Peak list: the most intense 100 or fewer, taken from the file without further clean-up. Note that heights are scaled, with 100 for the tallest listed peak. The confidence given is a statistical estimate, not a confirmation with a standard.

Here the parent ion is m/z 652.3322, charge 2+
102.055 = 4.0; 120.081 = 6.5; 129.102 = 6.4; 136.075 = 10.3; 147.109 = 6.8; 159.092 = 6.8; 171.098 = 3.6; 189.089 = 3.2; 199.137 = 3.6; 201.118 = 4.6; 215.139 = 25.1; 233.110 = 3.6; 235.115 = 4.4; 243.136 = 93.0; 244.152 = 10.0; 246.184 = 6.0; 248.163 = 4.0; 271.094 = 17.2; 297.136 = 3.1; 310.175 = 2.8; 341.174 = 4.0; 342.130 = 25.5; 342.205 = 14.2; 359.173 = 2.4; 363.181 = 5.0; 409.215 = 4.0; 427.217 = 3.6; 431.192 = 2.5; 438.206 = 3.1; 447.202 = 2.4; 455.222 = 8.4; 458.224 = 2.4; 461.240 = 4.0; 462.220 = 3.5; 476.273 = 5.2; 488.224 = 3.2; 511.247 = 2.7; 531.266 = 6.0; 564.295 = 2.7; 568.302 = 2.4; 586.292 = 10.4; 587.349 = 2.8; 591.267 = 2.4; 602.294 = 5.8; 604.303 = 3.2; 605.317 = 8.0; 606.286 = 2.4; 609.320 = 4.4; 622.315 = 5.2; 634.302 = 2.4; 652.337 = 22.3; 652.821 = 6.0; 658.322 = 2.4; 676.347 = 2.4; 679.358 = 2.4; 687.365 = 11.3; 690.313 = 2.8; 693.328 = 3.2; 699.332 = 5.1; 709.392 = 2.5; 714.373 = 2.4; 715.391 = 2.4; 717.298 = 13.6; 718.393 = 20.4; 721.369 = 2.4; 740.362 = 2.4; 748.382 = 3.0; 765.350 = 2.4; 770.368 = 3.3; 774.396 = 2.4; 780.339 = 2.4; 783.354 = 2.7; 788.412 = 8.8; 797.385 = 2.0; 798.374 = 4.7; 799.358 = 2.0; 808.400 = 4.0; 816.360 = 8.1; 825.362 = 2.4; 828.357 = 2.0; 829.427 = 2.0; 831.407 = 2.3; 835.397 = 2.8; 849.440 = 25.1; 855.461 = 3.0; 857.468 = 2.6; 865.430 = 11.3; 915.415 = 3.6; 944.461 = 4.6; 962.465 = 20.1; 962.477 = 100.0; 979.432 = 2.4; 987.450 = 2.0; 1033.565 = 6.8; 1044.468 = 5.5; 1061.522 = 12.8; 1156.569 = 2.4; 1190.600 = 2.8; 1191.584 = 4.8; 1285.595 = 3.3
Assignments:
y2 +VK	246.184
y5 +FND	622.315
y6 +W	808.400
y7 +G	865.430
y8 +P	962.477
y9 +V	1061.522
y9++	531.266
y10 +E	1190.600
b2 +IE	243.136
b3 +V	342.205
b7	829.427
y1-H2O	129.102
y4-NH3	458.224
y5-H2O	604.303
y8-H2O	944.461
a2	215.139
precursor++	652.337
internal-PGWFND	717.298
imm E	102.055
imm F	120.081
imm W	159.092
Proposed peptides:
* IEVPGWFNDVK (prob. 0.90)
Mods: none; Molecular formula: C62H90N14O17; Theoretical neutral mass: 1302.6608 Da; Share of listed intensity explained: 47%; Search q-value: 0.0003; From protein: T-cell immunoglobulin and mucin domain-containing protein 4 (TIMD4, Q96H15); Position in protein: 114-124; Neutral mass: 1302.650 Da; Stretches of unproven order: N8-D9, V10-K11

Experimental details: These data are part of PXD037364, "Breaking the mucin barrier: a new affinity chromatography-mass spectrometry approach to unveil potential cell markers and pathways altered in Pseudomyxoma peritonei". The study covers Homo sapiens and Trypanosoma cruzi cruzi. Protease: trypsin. The mass spectrometer used for acquisition was TripleTOF 6600.